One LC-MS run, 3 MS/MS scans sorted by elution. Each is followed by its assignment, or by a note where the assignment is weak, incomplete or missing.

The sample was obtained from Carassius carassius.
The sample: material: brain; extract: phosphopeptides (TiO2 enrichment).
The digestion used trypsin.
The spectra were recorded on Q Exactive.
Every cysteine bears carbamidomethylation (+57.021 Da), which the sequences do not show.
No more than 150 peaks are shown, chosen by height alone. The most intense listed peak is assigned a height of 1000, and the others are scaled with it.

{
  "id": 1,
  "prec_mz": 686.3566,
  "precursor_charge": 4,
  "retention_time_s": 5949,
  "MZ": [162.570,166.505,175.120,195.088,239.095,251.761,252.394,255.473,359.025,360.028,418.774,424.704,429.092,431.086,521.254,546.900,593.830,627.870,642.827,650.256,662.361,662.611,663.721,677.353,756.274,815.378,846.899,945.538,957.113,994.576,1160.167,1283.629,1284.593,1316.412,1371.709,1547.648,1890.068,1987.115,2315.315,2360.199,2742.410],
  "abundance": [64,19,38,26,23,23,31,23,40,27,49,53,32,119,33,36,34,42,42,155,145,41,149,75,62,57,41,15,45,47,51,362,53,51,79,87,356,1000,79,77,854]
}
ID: HGS[Phospho]VASHPPVQIEELVERPGGVLVR
Confidence in the match: toss-up, 45%
Competing matches: HGSVAS[Phospho]HPPVQIEELVERPGGVLVR - long shot, 15%; other - toss-up, 40%
These differ only in where the modification sits.
Ions assigned (top candidate):
175.120 y1
195.088 b2
521.254 b6-H3PO4
756.274 b7
945.538 y17 2+
1890.068 y17
1987.115 y18

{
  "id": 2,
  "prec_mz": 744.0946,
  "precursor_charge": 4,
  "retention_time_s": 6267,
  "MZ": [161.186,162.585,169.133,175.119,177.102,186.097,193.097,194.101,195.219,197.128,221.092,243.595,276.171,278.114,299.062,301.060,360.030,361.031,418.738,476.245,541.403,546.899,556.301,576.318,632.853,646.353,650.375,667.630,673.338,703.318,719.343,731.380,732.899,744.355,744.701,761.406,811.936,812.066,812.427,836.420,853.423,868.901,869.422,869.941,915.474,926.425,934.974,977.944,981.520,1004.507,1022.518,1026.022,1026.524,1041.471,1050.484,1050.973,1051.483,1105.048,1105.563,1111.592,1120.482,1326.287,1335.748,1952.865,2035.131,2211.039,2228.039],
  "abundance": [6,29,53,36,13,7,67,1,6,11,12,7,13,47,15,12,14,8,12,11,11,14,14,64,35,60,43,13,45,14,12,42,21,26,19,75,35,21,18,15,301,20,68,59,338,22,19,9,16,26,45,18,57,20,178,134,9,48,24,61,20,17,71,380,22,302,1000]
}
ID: GYGFGGGAGTLS[Phospho]MDTGEALGIKPAGQTSHR
Confidence in the match: likely, 80%
Competing matches: GYGFGGGAGT[Phospho]LSMDTGEALGIKPAGQTSHR - long shot, 10%
These differ only in where the modification sits.
Ions assigned (top candidate):
175.119 y1
193.097 a2
194.101 a2 13C
221.092 b2
278.114 b3
576.318 y11 2+
632.853 y12 2+
732.899 y14 2+
761.406 y15 2+
811.936 y16 2+
853.423 y8
934.974 y18 2+
981.520 y9
1026.022 y20-H3PO4 2+
1105.048 y22-H3PO4 2+
1335.748 y13

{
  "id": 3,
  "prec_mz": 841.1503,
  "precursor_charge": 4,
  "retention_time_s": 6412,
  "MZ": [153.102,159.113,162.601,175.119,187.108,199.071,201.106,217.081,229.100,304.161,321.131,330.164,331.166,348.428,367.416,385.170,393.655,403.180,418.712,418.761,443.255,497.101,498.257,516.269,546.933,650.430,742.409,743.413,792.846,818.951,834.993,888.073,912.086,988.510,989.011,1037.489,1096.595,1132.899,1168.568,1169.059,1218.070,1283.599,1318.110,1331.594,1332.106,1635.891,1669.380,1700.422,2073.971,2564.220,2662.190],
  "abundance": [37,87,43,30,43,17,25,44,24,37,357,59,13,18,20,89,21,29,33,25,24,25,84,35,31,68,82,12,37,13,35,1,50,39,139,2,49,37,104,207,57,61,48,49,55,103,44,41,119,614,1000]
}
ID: SVSEILAPMSGSEPEDLREAS[Phospho]PEKPLVEER
Confidence in the match: very likely, 85%
Competing matches: other - long shot, 15%
Calculated monoisotopic mass: 3360.5796 Da; Error: -2.2 ppm; Bond coverage: 9 of 29
Ions assigned:
159.113 a2
175.119 y1
187.108 b2
199.071 int SE-H2O
201.106 int PM-CO
217.081 int SE
229.100 int PM
304.161 y2
330.164 int SEI
331.166 int SEI 13C
385.170 b4-H2O
403.180 b4
498.257 b5-H2O
516.269 b5
742.409 y6
743.413 y6 13C
888.073 y23 3+
988.510 y17-H3PO4 2+
1037.489 y17 2+
1096.595 y9
1168.568 y21-H3PO4 2+
1318.110 y24-H3PO4 2+
1331.594 y23 2+
1332.106 y23 2+ 13C
2073.971 y17
2564.220 y23-H3PO4
2662.190 y23